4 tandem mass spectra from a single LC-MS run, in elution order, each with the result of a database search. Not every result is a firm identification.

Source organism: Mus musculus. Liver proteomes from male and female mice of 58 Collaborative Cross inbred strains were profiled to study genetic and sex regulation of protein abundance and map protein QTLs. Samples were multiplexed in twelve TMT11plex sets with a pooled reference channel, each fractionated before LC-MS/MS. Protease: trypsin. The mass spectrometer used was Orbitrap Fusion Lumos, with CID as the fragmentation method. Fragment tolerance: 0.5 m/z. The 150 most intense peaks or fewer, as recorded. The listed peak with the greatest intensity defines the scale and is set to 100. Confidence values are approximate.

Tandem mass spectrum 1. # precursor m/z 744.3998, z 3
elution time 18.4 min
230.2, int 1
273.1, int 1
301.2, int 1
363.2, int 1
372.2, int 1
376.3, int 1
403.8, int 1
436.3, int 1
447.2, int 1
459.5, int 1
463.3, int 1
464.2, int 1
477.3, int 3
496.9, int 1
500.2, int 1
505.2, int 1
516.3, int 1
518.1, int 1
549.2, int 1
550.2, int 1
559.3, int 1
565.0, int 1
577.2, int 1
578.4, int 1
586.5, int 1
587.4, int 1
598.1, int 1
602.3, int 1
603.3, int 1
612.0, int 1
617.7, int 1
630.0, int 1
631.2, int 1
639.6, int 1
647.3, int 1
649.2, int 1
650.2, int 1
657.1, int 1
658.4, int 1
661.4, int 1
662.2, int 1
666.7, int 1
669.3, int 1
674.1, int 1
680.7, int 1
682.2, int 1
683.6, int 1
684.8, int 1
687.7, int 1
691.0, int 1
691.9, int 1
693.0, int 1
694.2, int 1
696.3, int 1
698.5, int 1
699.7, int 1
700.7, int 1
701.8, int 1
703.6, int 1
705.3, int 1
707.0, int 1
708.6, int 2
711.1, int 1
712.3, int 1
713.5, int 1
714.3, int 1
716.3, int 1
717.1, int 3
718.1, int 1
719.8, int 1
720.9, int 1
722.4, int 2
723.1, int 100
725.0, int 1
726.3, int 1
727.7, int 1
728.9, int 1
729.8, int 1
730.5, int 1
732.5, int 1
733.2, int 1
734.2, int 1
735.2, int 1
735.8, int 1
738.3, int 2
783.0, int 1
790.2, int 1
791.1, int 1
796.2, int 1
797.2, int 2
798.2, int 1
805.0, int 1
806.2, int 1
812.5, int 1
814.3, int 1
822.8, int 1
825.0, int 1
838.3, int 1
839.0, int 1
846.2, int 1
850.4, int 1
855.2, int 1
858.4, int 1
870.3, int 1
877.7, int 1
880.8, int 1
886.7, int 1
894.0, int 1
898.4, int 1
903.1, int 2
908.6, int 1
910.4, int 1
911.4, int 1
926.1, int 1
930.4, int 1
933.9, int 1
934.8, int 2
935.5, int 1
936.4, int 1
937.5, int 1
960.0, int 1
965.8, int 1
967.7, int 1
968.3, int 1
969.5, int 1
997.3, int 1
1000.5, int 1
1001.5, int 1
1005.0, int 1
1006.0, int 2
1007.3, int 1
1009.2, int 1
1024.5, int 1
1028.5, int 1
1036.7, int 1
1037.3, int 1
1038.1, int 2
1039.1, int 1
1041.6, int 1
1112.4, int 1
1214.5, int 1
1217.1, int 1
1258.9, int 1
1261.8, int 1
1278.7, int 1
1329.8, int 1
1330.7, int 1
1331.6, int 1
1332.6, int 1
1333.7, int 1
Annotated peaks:
- b8^2+, 477.3
- y6-17, 723.1
Sequence: [TMT6plex]-AASGAPLRPATVLGTM[Oxidation]EMGR
Certainty: 0.60
Other candidates: [TMT6plex]-AASGAPLRPATVLGTMEM[Oxidation]GR - 0.30
Taxon: Mus musculus; Neutral mass: 2230.178 Da

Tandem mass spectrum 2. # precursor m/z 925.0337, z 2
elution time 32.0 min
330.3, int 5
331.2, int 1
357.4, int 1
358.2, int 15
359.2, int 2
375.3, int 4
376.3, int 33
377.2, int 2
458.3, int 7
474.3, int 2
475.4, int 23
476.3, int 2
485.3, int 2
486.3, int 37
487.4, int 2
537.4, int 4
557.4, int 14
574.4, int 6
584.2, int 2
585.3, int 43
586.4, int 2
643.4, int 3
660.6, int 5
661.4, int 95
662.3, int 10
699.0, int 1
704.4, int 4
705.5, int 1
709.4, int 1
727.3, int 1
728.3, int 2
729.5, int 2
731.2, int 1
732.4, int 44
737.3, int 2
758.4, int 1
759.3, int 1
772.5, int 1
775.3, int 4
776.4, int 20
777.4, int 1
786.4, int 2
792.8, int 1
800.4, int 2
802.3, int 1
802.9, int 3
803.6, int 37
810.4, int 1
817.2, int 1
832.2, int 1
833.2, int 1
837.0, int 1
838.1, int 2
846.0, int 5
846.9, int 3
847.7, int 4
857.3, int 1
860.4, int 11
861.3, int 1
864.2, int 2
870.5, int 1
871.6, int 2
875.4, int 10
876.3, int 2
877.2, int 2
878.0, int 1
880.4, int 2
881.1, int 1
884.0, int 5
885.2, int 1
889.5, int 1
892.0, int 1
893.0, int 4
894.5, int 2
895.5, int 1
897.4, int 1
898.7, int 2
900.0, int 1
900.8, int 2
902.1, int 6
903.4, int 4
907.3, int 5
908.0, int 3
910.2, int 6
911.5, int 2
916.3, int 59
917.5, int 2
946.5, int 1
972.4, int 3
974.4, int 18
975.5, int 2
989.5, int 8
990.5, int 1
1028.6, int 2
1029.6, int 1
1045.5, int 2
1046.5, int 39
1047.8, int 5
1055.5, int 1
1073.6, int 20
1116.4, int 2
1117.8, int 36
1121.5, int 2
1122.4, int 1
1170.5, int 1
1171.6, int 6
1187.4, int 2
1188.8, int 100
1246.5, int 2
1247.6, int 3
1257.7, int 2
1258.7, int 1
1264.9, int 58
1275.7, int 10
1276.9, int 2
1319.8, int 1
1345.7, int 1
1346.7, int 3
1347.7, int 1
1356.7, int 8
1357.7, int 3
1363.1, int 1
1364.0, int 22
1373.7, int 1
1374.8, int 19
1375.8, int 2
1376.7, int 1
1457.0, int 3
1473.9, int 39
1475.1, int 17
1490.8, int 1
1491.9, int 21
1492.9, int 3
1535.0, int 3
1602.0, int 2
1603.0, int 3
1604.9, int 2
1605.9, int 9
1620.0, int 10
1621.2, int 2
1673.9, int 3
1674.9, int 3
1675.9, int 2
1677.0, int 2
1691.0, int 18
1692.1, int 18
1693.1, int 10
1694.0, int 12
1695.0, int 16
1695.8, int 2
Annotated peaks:
- y1, 376.3
- y2, 475.4
- y3, 574.4
- y4, 661.4
- y5, 776.4
- y6, 875.4
- y7, 989.5
- y8, 1046.5
- y9, 1117.8
- y10, 1264.9
- y11, 1364.0
- y12, 1491.9
- b1, 358.2
- b2, 486.3
- b3, 585.3
- b4, 732.4
- b5, 803.6
- b6, 860.4
- b7, 974.4
- b8, 1073.6
- b9, 1188.8
- b10, 1275.7
- b11, 1374.8
- b12, 1473.9
- b9-17, 1171.6
- b10-18, 1257.7
- b11-18, 1356.7
- a1, 330.3
- a4, 704.4
- a3 or y3-17, 557.4
- prec-18^2+, 916.3
- y1 isotope, 377.2
- y2 isotope, 476.3
- b2 isotope, 487.4
- b3 isotope, 586.4
- y4 isotope, 662.3
- y5 isotope, 777.4
- b6 isotope, 861.3
- y6 isotope, 876.3
- b7 isotope, 975.5
- y7 isotope, 990.5
- b11 isotope, 1375.8
- y12 isotope, 1492.9
Sequence: [TMT6plex]-QQVFAGNVDSVVK[TMT6plex]
Certainty: 0.99
Modifications: a TMT 6/10/11-plex tag on the N-terminus and a TMT 6/10/11-plex tag on K13; Elemental formula: C77[13C]8H139N19[15N]2O24; Bonds covered: 12 of 12; Taxon: Mus musculus; Neutral mass: 1848.053 Da

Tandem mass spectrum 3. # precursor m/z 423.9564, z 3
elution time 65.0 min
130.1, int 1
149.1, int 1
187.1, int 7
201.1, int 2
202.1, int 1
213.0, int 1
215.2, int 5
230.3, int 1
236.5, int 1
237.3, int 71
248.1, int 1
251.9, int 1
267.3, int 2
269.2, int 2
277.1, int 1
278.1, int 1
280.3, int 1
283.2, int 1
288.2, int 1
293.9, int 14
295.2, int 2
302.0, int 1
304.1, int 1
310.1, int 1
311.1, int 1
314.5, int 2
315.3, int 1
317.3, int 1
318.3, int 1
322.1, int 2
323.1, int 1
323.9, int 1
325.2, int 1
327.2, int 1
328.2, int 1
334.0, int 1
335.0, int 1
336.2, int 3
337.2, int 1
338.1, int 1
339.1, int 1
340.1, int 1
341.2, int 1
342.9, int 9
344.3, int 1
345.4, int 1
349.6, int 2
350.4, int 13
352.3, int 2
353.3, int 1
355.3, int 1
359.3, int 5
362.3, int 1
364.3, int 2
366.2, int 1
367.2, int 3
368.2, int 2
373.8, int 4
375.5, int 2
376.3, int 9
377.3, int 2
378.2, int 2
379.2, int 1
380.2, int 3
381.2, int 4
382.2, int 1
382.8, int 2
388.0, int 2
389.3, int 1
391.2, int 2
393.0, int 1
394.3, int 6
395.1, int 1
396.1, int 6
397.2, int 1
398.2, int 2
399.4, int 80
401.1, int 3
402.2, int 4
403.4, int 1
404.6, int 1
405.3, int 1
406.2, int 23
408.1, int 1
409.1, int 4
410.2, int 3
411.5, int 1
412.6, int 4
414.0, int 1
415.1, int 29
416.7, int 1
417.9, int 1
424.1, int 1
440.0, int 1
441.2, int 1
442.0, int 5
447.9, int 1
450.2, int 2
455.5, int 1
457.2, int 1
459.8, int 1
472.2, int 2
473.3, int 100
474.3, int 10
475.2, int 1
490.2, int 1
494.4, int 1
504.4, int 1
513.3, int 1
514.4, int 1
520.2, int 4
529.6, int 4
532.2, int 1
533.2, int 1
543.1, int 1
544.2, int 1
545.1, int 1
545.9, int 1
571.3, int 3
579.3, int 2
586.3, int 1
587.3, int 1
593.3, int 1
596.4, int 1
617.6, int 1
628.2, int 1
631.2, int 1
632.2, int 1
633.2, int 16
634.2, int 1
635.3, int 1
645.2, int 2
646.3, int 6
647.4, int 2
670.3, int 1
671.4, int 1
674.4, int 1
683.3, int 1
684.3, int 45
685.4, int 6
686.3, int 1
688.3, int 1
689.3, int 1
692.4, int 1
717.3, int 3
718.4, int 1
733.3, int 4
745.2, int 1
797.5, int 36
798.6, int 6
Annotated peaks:
- y1, 376.3
- y2, 473.3
- y2^2+, 237.3
- y3^2+, 293.9
- y4^2+, 350.4
- y5^2+, 415.1
- b3, 571.3
- b4, 684.3
- b4^2+, 342.9
- b5, 797.5
- b5^2+, 399.4
- y5-17^2+ or y5-18^2+, 406.2
- y1 isotope, 377.3
- y2 isotope, 474.3
- b4 isotope, 685.4
- b5 isotope, 798.6
Sequence: [TMT6plex]-LVEIIPK[TMT6plex]
Certainty: 0.40
Other candidates: [TMT6plex]-IIDLLPK[TMT6plex] - 0.35; [TMT6plex]-VELLLPK[TMT6plex] - 0.20
Neutral mass: 1268.847 Da

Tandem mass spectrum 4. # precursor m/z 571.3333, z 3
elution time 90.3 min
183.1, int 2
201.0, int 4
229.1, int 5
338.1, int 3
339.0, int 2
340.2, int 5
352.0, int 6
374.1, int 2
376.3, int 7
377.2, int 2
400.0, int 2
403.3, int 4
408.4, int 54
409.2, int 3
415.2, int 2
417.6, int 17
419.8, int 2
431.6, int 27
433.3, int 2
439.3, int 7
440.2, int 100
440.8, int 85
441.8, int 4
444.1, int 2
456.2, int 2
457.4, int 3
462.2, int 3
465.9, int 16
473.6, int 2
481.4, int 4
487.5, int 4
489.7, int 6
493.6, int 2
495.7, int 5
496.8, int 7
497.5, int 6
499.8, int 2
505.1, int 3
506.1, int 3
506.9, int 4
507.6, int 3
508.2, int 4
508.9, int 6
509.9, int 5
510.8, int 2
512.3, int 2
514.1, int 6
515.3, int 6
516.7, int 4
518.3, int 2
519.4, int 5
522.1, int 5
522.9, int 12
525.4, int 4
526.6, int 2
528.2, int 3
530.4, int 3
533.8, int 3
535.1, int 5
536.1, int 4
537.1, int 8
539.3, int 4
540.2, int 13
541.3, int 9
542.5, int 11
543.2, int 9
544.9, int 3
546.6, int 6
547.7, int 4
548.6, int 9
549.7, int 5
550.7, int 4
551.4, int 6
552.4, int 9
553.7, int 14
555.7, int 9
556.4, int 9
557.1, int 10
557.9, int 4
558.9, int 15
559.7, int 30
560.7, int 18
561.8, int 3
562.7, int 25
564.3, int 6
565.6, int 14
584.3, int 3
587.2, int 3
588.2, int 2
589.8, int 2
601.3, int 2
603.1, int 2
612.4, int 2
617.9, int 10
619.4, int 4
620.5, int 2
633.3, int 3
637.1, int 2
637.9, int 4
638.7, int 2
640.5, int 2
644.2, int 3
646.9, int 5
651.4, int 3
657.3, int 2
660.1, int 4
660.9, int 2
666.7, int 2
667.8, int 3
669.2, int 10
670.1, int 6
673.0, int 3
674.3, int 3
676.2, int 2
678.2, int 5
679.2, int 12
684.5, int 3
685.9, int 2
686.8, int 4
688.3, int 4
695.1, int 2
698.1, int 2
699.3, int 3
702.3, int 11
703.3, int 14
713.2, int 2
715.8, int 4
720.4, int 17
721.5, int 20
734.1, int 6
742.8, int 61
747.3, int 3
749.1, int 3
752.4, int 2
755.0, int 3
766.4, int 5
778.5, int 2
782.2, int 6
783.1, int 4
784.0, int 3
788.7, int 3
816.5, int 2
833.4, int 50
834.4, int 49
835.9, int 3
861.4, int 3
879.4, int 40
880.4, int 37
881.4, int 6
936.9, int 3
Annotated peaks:
- y2, 338.1
- y4, 540.2
- y5, 669.2
- y7, 879.4
- y7^2+, 440.2
- b3, 619.4
- b4, 720.4
- b5, 833.4
- b6^2+, 465.9
- b4-18, 702.3
- prec-18^3+, 565.6
- y5 isotope, 670.1
Sequence: [TMT6plex]-LLYTLPLETTYR
Certainty: 0.99
Modifications: a TMT 6/10/11-plex tag on the N-terminus; Elemental formula: C78[13C]4H131N16[15N]O22; Bonds covered: 7 of 11; Taxon: Mus musculus; Neutral mass: 1710.978 Da